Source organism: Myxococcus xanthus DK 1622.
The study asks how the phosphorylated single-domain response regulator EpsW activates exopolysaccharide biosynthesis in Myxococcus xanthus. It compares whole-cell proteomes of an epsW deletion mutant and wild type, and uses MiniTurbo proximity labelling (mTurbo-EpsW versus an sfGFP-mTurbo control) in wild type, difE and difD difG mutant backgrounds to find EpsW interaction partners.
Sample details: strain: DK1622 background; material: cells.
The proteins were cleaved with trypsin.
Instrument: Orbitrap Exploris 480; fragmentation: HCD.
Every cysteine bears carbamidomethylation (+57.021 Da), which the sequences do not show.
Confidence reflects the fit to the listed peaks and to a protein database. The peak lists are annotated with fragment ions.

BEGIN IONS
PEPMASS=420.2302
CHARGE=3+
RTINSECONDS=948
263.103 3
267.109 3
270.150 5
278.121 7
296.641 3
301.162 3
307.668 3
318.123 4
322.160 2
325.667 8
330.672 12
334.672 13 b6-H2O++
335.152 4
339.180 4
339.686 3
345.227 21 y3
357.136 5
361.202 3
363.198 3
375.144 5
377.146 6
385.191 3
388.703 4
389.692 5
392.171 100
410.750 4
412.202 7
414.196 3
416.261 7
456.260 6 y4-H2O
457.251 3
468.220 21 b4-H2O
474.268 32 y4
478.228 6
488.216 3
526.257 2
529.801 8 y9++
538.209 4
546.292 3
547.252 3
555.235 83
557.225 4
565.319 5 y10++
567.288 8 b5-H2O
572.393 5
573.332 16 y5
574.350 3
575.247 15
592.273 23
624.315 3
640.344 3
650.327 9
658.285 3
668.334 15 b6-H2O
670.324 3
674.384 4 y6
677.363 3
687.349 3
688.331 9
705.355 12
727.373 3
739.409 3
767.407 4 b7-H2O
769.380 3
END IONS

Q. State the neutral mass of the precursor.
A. Result 1257.669 Da; calc: (m/z − 1.00728) × 3.

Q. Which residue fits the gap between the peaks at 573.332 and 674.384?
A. Gap: 101.052 | Match: threonine (T) | Residue mass: 101.048

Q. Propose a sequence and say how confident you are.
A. EAERVTVEGLR
Probability: 0.99
Other candidates: nothing close

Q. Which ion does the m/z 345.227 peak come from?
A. Ion: y3. m/z: 345.227. Corresponds to the last 3 residues (GLR), charge 1+.